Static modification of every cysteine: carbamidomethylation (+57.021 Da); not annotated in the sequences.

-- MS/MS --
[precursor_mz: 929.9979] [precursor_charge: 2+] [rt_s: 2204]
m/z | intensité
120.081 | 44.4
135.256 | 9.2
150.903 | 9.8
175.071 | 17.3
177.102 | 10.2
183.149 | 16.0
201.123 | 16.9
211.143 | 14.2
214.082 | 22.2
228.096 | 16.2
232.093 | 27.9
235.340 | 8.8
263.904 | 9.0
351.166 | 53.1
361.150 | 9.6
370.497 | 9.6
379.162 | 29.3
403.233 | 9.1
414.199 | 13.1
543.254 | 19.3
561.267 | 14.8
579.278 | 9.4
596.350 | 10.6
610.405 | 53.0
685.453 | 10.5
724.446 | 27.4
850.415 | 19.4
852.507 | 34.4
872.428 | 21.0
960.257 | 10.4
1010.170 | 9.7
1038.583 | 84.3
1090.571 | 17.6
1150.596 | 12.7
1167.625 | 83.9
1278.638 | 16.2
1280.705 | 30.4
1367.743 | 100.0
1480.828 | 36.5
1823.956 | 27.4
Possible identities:
1) SSGFLSIEWQNPRPLK [0.99]
Modifications: none
Elemental formula: C85H131N23O24
Theoretical neutral mass: 1857.9737 Da
Mass error: +4.0 ppm
Cleavages seen: 10 of 15
Observed mass: 1857.981 Da
Residues whose order the peaks leave open: P12-K16
Peak annotations:
m/z 610.405: y5
m/z 724.446: y6 +N
m/z 852.507: y7 +Q
m/z 1038.583: y8 +W
m/z 1167.625: y9 +E
m/z 1280.705: y10 +I
m/z 1367.743: y11 +S
m/z 1480.828: y12 +L
m/z 175.071: b2 +SS
m/z 232.093: b3 +G
m/z 379.162: b4 +F
m/z 579.278: b6 +LS
m/z 1150.596: y9-NH3
m/z 214.082: b3-H2O
m/z 361.150: b4-H2O
m/z 561.267: b6-H2O
m/z 351.166: a4
m/z 183.149: PL-CO internal
m/z 201.123: LS internal
m/z 211.143: PL internal
m/z 120.081: imm. F

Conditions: Digest: trypsin. Spectrometer: Q Exactive.